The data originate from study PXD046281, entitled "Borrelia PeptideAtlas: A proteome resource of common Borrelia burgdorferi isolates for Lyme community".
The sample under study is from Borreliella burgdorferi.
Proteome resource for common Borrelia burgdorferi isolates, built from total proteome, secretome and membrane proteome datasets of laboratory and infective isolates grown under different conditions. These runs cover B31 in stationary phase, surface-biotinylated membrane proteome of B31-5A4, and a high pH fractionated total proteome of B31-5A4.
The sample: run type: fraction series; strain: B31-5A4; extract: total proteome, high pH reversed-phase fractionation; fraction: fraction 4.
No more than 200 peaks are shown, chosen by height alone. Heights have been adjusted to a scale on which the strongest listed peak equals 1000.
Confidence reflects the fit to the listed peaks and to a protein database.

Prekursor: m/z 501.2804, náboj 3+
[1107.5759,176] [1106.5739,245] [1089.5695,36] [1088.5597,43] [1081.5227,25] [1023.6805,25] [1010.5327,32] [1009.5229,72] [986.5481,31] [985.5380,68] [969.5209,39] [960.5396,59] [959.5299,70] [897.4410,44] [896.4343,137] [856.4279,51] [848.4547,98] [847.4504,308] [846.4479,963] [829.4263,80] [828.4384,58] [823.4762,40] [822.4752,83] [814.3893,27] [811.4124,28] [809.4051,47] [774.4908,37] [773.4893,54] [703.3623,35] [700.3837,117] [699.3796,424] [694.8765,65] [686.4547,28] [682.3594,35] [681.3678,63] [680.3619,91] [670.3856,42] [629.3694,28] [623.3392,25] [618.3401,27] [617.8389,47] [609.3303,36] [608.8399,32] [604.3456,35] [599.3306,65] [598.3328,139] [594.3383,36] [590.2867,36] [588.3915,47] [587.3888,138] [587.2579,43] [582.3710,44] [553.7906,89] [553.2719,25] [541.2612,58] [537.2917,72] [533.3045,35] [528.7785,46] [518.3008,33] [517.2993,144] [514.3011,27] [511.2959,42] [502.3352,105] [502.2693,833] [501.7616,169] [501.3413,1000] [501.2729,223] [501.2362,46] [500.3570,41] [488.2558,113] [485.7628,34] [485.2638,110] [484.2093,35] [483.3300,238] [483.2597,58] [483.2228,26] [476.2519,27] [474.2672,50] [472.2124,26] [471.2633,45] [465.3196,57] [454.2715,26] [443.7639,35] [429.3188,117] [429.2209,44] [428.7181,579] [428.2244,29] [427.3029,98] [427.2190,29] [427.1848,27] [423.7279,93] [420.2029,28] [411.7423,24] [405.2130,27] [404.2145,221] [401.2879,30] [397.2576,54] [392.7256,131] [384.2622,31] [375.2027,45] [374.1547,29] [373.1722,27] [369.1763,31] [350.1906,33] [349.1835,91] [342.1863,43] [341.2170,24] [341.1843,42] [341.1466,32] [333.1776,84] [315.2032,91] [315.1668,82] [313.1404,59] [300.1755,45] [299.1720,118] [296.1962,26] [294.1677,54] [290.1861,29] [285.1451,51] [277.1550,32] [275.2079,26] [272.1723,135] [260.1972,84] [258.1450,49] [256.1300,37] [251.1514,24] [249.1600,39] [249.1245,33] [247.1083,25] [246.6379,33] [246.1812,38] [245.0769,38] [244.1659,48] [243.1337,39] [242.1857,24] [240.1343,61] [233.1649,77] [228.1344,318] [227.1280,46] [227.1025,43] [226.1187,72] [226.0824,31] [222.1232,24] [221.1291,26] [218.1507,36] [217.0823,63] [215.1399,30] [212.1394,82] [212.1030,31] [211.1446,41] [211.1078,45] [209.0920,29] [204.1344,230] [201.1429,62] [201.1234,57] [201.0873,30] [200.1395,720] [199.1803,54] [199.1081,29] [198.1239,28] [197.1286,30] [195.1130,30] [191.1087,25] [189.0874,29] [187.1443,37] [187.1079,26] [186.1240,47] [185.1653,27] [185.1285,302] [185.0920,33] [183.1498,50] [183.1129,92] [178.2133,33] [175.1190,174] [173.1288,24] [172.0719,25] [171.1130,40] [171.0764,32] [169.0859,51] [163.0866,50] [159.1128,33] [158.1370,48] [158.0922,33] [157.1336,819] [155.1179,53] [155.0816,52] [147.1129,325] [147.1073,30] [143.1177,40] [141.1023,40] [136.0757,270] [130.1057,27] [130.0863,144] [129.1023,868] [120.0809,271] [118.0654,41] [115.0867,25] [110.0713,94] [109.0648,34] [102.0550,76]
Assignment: ISNLDIKIDN(deam)VEK
Assignment confidence: more likely than not
Runners-up: ISNLDIKIDNVEK selected as M+1, less likely
The extra dalton could be deamidation or an isotope peak.
Neutral mass: 1500.819 Da
Labelled peaks, taking the likeliest candidate: 147.11 = y_1, 846.45 = y_7, 423.73 = y_7²⁺, 959.53 = y_8, 594.34 = y_10²⁺, 694.88 = y_12²⁺, 201.12 = b_2, 315.17 = b_3, 392.73 = b_7²⁺, 129.10 = y_1-H2O, 130.09 = y_1-NH3, 258.15 = y_2-H2O, 587.26 = y_5-H2O, 828.44 = y_7-H2O, 829.43 = y_7-NH3, 471.26 = y_8-H2O²⁺, 528.78 = y_9-H2O²⁺, 183.11 = b_2-H2O, 173.13 = a_2, 501.27 = precursor³⁺, 102.06 = immonium E, 130.11 = y_1-H2O iso1, 847.45 = y_7 iso1, 848.45 = y_7 iso2, 960.54 = y_8 iso1